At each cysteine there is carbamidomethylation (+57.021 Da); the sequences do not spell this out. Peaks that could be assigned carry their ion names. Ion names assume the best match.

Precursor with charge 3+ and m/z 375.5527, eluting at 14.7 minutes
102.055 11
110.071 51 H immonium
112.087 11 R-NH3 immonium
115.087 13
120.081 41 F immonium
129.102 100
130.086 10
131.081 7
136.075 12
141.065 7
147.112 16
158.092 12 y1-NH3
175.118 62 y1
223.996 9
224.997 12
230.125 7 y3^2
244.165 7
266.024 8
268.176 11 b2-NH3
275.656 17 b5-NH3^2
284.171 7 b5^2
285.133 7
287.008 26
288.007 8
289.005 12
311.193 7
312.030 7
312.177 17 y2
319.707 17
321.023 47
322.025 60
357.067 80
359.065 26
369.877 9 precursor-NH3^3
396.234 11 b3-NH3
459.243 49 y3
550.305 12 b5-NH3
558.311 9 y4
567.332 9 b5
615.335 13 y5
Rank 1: KRQPGVFHR, 99%
Mods: none | Elemental formula: C50H81N19O11 | Calculated mass: 1123.6363 Da | Precursor error: -0.0 ppm | Explained intensity: 41% | Bond coverage: 5 of 8 | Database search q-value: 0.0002 | Taxon: Homo sapiens | Measured neutral mass: 1123.636 Da | Residues the ladder does not order: K1-P4

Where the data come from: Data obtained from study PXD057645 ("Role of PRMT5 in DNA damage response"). Sample source (organism): Homo sapiens. The proteins had been digested by trypsin. The instrument was Orbitrap Exploris 240, and the fragmentation method was HCD.